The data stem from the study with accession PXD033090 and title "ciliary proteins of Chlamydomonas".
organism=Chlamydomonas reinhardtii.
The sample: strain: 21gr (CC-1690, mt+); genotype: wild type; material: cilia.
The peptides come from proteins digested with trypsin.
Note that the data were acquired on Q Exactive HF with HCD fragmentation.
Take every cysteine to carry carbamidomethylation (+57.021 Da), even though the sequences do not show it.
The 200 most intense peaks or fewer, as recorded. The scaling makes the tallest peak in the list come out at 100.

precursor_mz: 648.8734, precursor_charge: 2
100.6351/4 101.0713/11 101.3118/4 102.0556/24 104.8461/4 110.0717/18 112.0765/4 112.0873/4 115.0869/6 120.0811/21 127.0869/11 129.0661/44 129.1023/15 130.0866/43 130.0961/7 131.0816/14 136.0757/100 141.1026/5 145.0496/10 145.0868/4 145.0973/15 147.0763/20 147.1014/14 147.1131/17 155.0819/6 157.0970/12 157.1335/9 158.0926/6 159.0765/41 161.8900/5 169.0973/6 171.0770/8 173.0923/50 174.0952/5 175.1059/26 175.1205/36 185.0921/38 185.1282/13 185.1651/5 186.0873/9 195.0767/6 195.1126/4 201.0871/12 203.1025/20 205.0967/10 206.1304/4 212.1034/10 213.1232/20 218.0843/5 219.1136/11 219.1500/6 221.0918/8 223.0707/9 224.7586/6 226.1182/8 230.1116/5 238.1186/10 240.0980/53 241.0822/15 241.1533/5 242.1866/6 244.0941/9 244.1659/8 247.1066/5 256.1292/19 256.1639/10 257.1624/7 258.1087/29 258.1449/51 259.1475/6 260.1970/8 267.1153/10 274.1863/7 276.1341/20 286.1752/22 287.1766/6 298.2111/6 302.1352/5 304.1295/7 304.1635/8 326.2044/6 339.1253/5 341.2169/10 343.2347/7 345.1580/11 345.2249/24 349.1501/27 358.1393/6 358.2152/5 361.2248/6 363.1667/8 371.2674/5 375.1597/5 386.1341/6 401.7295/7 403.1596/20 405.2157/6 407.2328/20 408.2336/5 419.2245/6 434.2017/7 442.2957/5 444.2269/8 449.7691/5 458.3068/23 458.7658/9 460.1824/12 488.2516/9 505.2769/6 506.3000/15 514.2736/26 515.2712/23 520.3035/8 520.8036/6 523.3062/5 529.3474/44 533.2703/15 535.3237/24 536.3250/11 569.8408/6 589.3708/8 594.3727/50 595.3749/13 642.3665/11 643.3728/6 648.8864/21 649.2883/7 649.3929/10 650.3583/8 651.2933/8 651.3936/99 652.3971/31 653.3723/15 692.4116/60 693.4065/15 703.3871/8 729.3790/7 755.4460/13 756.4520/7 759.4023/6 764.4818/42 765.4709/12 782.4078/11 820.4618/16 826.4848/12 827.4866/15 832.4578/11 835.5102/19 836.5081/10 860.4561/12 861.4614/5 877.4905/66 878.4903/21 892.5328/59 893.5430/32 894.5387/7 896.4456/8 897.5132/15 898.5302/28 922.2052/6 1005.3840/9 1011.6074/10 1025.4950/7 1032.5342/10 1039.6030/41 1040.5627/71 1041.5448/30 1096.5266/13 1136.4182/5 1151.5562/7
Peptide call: SAVFGAIGPPRPK
Estimated confidence: 0.99
Runners-up: none
Modifications: none | Molecular formula: C60H97N17O15 | Theoretical neutral mass: 1295.7350 Da | Precursor error: -2.1 ppm | Explained intensity: 27% | Bond coverage: 9 of 12 | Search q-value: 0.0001 | Protein: Cilia- and flagella-associated protein 43 (CHLRE_08g374700v5, A0A2K3DHL8) | Position in protein: 1118-1130 | Protein's organism: Chlamydomonas reinhardtii | Precursor neutral mass: 1295.732 Da | Residues the ladder does not order: S1-A2, P9-R11
Annotated peaks: immonium R-NH3 = 112.0873 | immonium F = 120.0811 | y1-H2O = 129.1023 | y1-NH3 = 130.0866 | a2 = 131.0816 | y1 = 147.1131 | b2 = 159.0765 | y2 = 244.1659 | b3 = 258.1449 | b3 iso1 = 259.1475 | internal FGA = 276.1341 | internal VFG = 304.1635 | y6²⁺ = 326.2044 | b4 = 405.2157 | internal GPPR = 408.2336 | b5-H2O = 444.2269 | a6 = 505.2769 | y10²⁺ = 520.3035 | y10²⁺ iso1 = 520.8036 | b6 = 533.2703 | y11²⁺ = 569.8408 | y5 = 594.3727 | y5 iso1 = 595.3749 | y6 = 651.3936 | y6 iso1 = 652.3971 | y7 = 764.4818 | y8 = 835.5102 | y8 iso1 = 836.5081 | y9 = 892.5328 | y9 iso1 = 893.5430 | y9 iso2 = 894.5387 | y10 = 1039.6030
Likely co-fragmented peptide: TTAENEFVM[Oxidation]LK, charge 2, m/z 649.82; its peaks: b2 = 203.1025 | y2 = 260.1970 | y3 = 407.2328 | y4 = 506.3000 | y5 = 653.3723 | y6 = 782.4078 | y8 = 1025.4950